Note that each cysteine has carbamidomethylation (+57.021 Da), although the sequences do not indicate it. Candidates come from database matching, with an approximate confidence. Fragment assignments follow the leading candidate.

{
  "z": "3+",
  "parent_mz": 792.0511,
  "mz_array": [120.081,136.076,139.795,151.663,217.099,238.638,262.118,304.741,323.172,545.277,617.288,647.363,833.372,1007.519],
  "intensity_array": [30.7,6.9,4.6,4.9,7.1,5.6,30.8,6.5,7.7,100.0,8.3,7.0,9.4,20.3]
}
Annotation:
647.36 y5
1007.52 y8 +FNV
617.29 b6
833.37 b8 +TD
217.10 a2
120.08 imm F
136.08 imm Y
Assignment: M[Oxidation]PLATSTDYGNSLFNVQMLQK
Match probability: 0.60

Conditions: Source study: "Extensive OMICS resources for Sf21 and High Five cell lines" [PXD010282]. The study's record names Spodoptera frugiperda and Trichoplusia ni. Sample details: strain: High Five; material: cells; extract: tryptic peptides, high pH reversed-phase prefractionated; method: MaxQuant Andromeda peak list, HCD FTMS. enzyme=trypsin. Fragment peaks have been charge-reduced to 1+ wherever their charge could be determined.